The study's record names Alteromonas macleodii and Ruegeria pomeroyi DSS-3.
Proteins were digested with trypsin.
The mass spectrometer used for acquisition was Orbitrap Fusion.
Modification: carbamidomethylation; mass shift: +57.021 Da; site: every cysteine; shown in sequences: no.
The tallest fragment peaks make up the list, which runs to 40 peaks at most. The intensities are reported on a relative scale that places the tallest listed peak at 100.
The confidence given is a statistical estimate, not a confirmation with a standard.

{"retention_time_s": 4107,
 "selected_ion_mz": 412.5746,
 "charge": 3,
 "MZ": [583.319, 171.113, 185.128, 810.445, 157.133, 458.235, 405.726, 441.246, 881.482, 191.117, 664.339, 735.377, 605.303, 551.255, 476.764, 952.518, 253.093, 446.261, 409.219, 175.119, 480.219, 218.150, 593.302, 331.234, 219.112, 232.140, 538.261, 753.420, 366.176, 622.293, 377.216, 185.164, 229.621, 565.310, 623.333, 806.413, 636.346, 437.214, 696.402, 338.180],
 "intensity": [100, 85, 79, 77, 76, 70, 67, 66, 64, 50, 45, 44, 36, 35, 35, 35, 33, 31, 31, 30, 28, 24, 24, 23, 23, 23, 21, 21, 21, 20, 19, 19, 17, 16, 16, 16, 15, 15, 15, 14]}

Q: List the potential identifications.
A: AVIAAGGLHDLAK, probability 99%

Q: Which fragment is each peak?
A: 157.133 is internal IA-CO | 171.113 is b2 | 185.128 is internal IA | 218.150 is y2 | 253.093 is internal HD | 331.234 is y3 | 366.176 is internal LHD | 377.216 is y7(2+) | 405.726 is y8(2+) | 437.214 is internal HDLA | 441.246 is y9(2+) | 446.261 is y4 | 476.764 is y10(2+) | 565.310 is y5-H2O | 583.319 is y5 | 696.402 is y6 | 753.420 is y7 | 810.445 is y8 | 881.482 is y9 | 952.518 is y10

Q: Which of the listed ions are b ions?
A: b2.

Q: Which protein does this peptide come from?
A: Fumarylacetoacetate hydrolase family protein (SPOA0025, Q5LLJ3, Ruegeria pomeroyi), residues 37 to 49.

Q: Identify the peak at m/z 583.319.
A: Peak at m/z 583.319, assigned y5: the last 5 residues (HDLAK), charge 1+.